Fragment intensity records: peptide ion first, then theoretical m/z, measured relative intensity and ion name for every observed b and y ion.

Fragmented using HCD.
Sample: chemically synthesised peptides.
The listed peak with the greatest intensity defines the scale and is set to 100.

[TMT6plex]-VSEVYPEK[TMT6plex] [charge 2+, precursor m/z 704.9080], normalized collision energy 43
329.239 49 b1+
376.276 60 y1+
416.271 28 b2+
505.318 8 y2+
545.313 100 b3+
602.371 85 y3+
644.382 47 b4+
765.434 23 y4+
807.445 19 b5+
864.503 4 y5+
993.545 1 y6+
1033.540 2 b7+
1080.578 6 y7+

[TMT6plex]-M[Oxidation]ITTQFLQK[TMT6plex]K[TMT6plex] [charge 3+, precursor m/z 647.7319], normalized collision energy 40
367.270 13 y2++
376.276 99 y1+
377.206 29 b1+
431.300 23 y3++
487.842 27 y4++
490.290 10 b2+
561.376 34 y5++
591.337 9 b3+
625.405 57 y6++
675.929 100 y7++
692.385 7 b4+
726.453 49 y8++
733.534 45 y2+
782.995 39 y9++
967.512 4 b6+
974.676 40 y4+
1121.745 33 y5+
1249.803 13 y6+
1350.851 9 y7+
1451.899 6 y8+
1565.913 34 b9+

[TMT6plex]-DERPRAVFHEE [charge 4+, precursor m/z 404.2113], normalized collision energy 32
148.060 14 y1+
277.103 1 y2+
295.170 2 b5+++
315.674 5 b3++
318.849 1 b6+++
345.197 100 b1+
351.872 3 b7+++
380.868 7 y9+++
400.894 13 b8+++
414.162 3 y3+
423.883 15 y10+++
446.581 10 b9+++
474.240 4 b2+
477.770 2 b6++
489.595 3 b10+++
492.749 4 y8++
527.304 10 b7++
561.230 2 y4+
570.799 6 y9++
600.838 40 b8++
669.367 2 b9++

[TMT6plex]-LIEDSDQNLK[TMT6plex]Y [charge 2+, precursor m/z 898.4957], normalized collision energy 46
343.254 100 b1+
456.338 35 b2+
539.339 21 y2+
585.381 21 b3+
652.423 7 y3+
700.408 41 b4+
766.466 5 y4+
787.440 6 b5+
894.525 2 y5+
902.467 36 b6+
1030.525 8 b7+
1096.584 1 y7+
1144.568 7 b8+
1257.652 2 b9+

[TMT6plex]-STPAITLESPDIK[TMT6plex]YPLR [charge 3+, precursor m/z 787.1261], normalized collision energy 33
175.119 34 y1+
288.203 1 y2+
317.202 25 b1+
385.256 16 y3+
418.250 47 b2+
453.292 6 y5++
509.834 100 y6++
548.319 12 y4+
567.348 2 y7++
586.340 38 b4+
615.874 35 y8++
659.390 72 y9++
699.424 41 b5+
723.911 10 y10++
780.453 10 y11++
800.472 34 b6+
830.977 17 y12++
887.519 6 y13++
905.577 6 y5+
906.530 13 b13++
913.556 10 b7+
923.038 3 y14++
971.564 41 y15++
988.061 10 b14++
1018.661 10 y6+
1022.088 10 y16++
1036.588 2 b15++
1042.598 24 b8+
1093.130 16 b16++
1129.630 11 b9+
1133.688 4 y7+
1230.741 27 y8+
1317.773 16 y9+
1341.710 14 b11+
1446.815 11 y10+
1559.899 5 y11+
1660.947 6 y12+